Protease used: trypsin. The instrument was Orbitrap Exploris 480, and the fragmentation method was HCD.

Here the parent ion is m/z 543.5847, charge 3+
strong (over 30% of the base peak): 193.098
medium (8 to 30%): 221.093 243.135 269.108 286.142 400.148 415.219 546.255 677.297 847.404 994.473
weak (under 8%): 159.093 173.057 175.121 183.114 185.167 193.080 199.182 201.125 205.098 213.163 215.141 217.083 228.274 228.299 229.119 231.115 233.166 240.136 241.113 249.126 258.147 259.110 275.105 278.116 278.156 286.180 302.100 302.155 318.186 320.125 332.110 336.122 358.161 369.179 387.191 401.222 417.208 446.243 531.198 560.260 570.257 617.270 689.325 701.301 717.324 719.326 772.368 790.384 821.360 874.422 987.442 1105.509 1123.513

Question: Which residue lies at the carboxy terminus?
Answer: Residue: lysine (K).

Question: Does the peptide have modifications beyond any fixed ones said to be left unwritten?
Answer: None to report.

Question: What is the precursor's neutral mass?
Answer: It is 1627.732 Da, since (m/z − 1.00728) × 3 gives that value.

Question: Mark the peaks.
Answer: a_2 at 193.098, y_7 at 847.404, y_8 at 994.473, y_3 at 415.219, int. GDL at 286.142, int. MH at 269.108, y_5 at 677.297, y_4 at 546.255, b_2 at 221.093, int. LE at 243.135, int. MMH at 400.148, int. DL-CO at 201.125, int. LE-CO at 215.141, y_2 at 278.156, y_9 at 1123.513, int. DL at 229.119, y_6 at 790.384, b_3 at 278.116, int. GD at 173.057, int. MH-CO at 241.113, y_9-H2O at 1105.509, int. FGL at 318.186, int. GLM at 302.155, int. FG at 205.098, int. DLE at 358.161, int. YGD at 336.122, b_8-H2O at 821.360

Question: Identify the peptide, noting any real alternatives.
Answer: GYGDLEFGLMMHMK
Probability correct: 99%

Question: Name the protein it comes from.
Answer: Methenyltetrahydrofolate synthase domain-containing protein (A0A8R2AK25), residues 177 to 190.

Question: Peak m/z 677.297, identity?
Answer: m/z 677.297 is due to y_5, that is, the last 5 residues (MMHMK), charge 1+.

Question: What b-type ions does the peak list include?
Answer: b2 and b3.

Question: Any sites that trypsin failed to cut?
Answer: None present.